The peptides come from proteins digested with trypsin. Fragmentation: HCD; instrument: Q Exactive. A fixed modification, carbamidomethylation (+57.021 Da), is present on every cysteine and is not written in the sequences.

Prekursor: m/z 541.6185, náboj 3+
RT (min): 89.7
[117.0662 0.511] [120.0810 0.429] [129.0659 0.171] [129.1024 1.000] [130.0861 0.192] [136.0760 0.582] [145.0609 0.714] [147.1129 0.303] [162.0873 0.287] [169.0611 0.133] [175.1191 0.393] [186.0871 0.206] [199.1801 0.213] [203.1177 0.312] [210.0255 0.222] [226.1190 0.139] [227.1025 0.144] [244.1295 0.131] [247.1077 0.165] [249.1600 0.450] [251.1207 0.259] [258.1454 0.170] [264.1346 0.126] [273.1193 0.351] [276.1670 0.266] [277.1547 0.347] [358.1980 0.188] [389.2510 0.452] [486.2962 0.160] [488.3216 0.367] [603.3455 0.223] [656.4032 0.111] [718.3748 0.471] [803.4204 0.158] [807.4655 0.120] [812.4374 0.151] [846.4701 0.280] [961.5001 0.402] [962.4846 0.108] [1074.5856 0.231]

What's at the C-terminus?
Residue: arginine (R).

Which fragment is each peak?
[(175.1191, "y1"), (276.1670, "y2"), (389.2510, "y3"), (488.3216, "y4"), (603.3455, "y5"), (718.3748, "y6"), (846.4701, "y7"), (961.5001, "y8"), (1074.5856, "y9"), (145.0609, "b2"), (273.1193, "b3"), (117.0662, "a2"), (186.0871, "internal-GQ"), (244.1295, "internal-DK"), (249.1600, "internal-YL-CO"), (277.1547, "internal-YL"), (136.0760, "Imm-Y")]

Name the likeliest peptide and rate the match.
SGQYLLDKN(deam)DVLTR (near certain)